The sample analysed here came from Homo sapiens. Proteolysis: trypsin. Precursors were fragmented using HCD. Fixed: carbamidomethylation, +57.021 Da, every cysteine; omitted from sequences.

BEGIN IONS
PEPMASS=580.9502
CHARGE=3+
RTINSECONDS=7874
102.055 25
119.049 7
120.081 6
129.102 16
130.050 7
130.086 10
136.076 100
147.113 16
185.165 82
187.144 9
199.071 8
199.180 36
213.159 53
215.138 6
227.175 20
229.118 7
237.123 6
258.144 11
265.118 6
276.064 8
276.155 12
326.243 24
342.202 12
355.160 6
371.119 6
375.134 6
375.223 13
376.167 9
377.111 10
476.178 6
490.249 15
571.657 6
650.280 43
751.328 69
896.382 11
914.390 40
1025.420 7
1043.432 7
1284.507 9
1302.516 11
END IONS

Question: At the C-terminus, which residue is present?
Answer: The residue is lysine (K).

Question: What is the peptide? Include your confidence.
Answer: VILLDGSEYTCDVEK
Conf.: confident, 99%
Other possibilities: nothing close

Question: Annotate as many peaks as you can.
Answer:
m/z 102.06: imm. E
m/z 129.10: y1-H2O+
m/z 130.09: y1-NH3+
m/z 136.08: imm. Y
m/z 147.11: y1+
m/z 185.17: a2+
m/z 199.18: internal-IL-CO
m/z 213.16: b2+
m/z 227.18: internal-IL
m/z 229.12: internal-LD
m/z 237.12: internal-YT-CO
m/z 258.14: y2-H2O+
m/z 265.12: internal-YT
m/z 276.06: internal-CD
m/z 276.16: y2+
m/z 326.24: b3+
m/z 342.20: internal-LLD
m/z 375.13: internal-CDV
m/z 375.22: y3+
m/z 376.17: y6++
m/z 377.11: internal-TCD
m/z 476.18: internal-TCDV
m/z 490.25: y4+
m/z 650.28: y5+
m/z 751.33: y6+
m/z 896.38: y7-H2O+
m/z 914.39: y7+
m/z 1025.42: y8-H2O+
m/z 1043.43: y8+
m/z 1284.51: y11-H2O+
m/z 1302.52: y11+

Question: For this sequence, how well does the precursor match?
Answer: Against the calculated m/z of 580.9502, the error is 0.0 ppm.

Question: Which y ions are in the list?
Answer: y1, y2, y3, y4, y5, y6, y7, y8 and y11.

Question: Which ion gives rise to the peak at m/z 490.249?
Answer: It is y4+ at m/z 490.249: the last 4 residues (DVEK), charge 1+.